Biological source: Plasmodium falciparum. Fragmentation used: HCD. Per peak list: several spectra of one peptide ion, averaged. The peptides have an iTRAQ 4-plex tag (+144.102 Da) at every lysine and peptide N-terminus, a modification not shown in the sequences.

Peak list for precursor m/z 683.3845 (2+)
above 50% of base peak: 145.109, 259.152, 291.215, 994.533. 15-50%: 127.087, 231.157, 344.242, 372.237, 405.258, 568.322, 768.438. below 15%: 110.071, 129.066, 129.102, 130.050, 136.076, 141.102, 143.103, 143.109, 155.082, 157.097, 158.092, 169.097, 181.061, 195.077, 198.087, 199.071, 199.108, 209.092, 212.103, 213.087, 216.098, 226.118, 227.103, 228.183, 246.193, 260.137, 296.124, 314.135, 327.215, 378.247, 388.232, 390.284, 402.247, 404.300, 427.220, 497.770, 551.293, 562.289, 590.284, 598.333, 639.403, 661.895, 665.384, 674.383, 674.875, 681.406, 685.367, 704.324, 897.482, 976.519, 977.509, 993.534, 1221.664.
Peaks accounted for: 136.076 = Y immonium; 145.109 = intact tag; 199.108 = int(PE-CO); 209.092 = int(PE-H2O); 227.103 = int(PE); 231.157 = a1; 259.152 = b1; 291.215 = y1; 296.124 = int(PES-H2O); 314.135 = int(PES); 344.242 = a2; 372.237 = b2; 388.232 = y2-NH3; 405.258 = y2; 427.220 = int(IPES); 497.770 = y7 2+; 551.293 = y3-NH3; 568.322 = y3; 590.284 = int(PESLY); 598.333 = b4; 674.383 = precursor-H2O 2+; 674.875 = precursor-NH3 2+; 681.406 = y4; 685.367 = b5; 704.324 = int(PESLYN); 768.438 = y5; 897.482 = y6; 976.519 = y7-H2O; 977.509 = y7-NH3; 994.533 = y7
Proposed peptides:
1. NIPESLYNK - secure, 99%
Modifications: only the fixed ones; Calculated monoisotopic mass: 1364.7544 Da; Matched intensity: 73%; Cleavages seen: 8 of 8